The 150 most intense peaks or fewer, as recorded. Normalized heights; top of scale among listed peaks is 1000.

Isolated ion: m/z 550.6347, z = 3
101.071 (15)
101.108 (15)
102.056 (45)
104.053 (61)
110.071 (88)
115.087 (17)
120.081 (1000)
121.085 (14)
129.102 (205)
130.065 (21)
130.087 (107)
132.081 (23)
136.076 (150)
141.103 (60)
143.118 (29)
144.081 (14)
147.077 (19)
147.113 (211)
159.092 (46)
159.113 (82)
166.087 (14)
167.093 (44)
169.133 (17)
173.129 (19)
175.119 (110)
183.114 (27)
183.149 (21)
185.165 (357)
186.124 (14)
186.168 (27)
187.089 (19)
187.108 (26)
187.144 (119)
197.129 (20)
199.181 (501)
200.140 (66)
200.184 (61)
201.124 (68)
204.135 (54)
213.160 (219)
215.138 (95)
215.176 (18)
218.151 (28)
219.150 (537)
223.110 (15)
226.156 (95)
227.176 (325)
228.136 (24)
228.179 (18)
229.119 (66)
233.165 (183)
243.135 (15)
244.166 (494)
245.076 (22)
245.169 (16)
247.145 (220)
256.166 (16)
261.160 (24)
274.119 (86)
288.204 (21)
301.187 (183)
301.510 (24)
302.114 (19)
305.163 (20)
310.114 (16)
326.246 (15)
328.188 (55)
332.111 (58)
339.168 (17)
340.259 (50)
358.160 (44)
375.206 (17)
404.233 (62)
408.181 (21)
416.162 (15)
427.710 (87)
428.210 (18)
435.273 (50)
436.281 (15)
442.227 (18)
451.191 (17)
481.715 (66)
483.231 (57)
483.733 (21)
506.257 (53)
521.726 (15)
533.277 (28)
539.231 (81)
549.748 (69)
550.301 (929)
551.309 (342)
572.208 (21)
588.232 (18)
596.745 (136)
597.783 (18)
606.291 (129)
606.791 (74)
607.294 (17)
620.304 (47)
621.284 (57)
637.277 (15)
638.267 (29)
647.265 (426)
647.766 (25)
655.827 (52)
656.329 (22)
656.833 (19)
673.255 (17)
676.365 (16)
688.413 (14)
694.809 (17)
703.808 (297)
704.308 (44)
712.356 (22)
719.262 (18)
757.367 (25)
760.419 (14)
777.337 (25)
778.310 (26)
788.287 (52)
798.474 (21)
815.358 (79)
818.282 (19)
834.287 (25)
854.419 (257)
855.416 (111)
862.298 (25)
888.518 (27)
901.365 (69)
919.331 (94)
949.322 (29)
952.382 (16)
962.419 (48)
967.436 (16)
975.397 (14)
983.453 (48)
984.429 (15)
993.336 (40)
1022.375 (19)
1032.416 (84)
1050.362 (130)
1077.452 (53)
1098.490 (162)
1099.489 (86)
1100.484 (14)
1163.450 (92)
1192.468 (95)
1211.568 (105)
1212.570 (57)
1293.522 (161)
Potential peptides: {"LLLVIDEPHTDWAK": "99%"}
Chemical formula: C77H120N18O22 | Monoisotopic mass: 1648.8825 Da | Error: -0.1 ppm | Intensity explained: 28% | Backbone bonds with an ion: 11 of 13 | Taxon: Gallus gallus
Ion assignments: y1 = 147.113; y2 = 218.151; y3 = 404.233; y5 = 620.304; y6 = 757.367; y7 = 854.419; y7^2 = 427.710; y8 = 983.453; y9 = 1098.490; y10 = 1211.568; y10^2 = 606.291; y11^2 = 655.827; y12^2 = 712.356; b2 = 227.176; b3 = 340.259; y1-H2O = 129.102; y1-NH3 = 130.087; y2-H2O = 200.140; y2-NH3 = 201.124; y8-H2O^2 = 483.231; y10-NH3^2 = 597.783; a2 = 199.181; LLV internal = 326.246; VID internal = 328.188; IDE internal = 358.160; PHTD internal = 451.191; PHTDW internal = 637.277; imm. K = 101.108; imm. E = 102.056; imm. H = 110.071; imm. W = 159.092; a2 M+1 = 200.184; b2 M+1 = 228.179; y7^2 M+1 = 428.210; y8-H2O^2 M+1 = 483.733; y10^2 M+1 = 606.791; y10^2 M+2 = 607.294; y11^2 M+1 = 656.329; y11^2 M+2 = 656.833; y7 M+1 = 855.416; y9 M+1 = 1099.489; y9 M+2 = 1100.484; y10 M+1 = 1212.570

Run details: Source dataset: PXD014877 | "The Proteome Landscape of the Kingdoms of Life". The sample was digested using trypsin. Spectra were recorded on Q Exactive using HCD fragmentation.